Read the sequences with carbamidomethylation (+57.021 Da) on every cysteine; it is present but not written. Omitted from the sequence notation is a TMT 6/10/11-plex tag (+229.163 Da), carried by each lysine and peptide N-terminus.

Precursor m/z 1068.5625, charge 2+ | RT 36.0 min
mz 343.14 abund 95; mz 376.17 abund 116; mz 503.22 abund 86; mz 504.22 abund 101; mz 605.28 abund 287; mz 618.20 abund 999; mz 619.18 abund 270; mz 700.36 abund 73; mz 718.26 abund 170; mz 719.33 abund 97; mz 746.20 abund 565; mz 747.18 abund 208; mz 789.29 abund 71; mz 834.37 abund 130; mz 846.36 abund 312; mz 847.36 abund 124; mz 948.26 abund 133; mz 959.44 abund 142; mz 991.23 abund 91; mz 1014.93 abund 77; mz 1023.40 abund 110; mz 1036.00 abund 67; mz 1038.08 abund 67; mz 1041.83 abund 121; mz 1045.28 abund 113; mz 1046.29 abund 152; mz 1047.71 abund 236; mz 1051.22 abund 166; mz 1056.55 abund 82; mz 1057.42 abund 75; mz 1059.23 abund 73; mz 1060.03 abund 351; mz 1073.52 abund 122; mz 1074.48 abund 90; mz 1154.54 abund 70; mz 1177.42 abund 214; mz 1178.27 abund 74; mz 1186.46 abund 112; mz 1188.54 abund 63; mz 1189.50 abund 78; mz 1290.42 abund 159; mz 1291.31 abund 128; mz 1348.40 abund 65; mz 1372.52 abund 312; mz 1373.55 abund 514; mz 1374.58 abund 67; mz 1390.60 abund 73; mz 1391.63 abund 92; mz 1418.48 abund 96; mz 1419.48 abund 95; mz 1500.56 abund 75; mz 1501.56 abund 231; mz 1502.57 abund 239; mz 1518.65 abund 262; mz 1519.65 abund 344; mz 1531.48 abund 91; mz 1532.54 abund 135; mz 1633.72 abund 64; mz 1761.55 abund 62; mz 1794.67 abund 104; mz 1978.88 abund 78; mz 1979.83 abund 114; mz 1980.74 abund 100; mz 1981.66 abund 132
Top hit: ICDQW[Oxidation]DNLGALTQK
Confidence: very likely, 90%
Formula: C87[13C]8H152N22[15N]2O29S; Error: +0.8 ppm; Share of listed intensity explained: 66%; Bonds covered: 13 of 13; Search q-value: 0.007; Source protein: Alpha-actinin-1 (ACTN1, P12814); Organism: Homo sapiens; Order taken from the database: none
Annotated peaks:
- b1, 343.14
- y1, 376.17
- b2, 503.22
- y2, 504.22
- y3, 605.28
- b3, 618.20
- b3 13C, 619.18
- y4-H2O, 700.36
- y4 or a4, 718.26
- b4, 746.20
- b4 13C, 747.18
- y5, 789.29
- y6, 846.36
- y6 13C, 847.36
- b5, 948.26
- y7, 959.44
- b6-H2O, 1045.28
- b6-NH3, 1046.29
- y8-NH3, 1056.55
- y8, 1073.52
- y8 13C, 1074.48
- b7, 1177.42
- b7 13C, 1178.27
- y9, 1188.54
- b8, 1290.42
- b8 13C, 1291.31
- y10-NH3, 1373.55
- y10-NH3 13C, 1374.58
- y10, 1390.60
- b10, 1418.48
- b10 13C, 1419.48
- y11-H2O, 1500.56
- y11-NH3, 1501.56
- y11-NH3 13C, 1502.57
- y11, 1518.65
- b11, 1531.48
- y12, 1633.72

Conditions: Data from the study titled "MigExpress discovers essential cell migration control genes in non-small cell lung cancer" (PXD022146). Source species: Homo sapiens. The sample: material: cultured cells (cell lysate); medium: RPMI with 10% FBS. Protein cleavage by trypsin. Fragmentation by CID; spectra measured on Orbitrap Fusion Lumos. Expect fragment mass errors of up to 0.5 m/z.